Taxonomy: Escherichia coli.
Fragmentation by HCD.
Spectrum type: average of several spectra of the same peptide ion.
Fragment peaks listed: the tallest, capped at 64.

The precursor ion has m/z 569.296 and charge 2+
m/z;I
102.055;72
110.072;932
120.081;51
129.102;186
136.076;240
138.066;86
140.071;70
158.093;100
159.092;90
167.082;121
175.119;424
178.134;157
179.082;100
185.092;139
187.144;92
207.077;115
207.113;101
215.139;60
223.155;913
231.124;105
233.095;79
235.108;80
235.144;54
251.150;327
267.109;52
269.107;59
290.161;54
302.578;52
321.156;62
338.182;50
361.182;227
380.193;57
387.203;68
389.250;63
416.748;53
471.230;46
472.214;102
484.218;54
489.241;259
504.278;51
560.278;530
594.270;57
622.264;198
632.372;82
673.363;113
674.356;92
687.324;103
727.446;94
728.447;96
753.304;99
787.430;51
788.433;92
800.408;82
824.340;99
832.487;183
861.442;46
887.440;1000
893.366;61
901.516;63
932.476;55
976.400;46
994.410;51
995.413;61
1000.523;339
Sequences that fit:
1. HISIWYYR | firm, 99%
Modifications: none
Formula: C56H76N14O12
Matched intensity: 49%
Cleavages seen: 6 of 7
Order not shown by the fragments: W5-Y6
Labelled peaks:
110.072: immonium H
136.076: immonium Y
158.093: y1-NH3
159.092: immonium W
175.119: y1
223.155: a2
251.150: b2
321.156: y2-NH3
338.182: b3
387.203: int SIW
484.218: y3-NH3
687.324: y4
800.408: b6
887.440: y6
1000.523: y7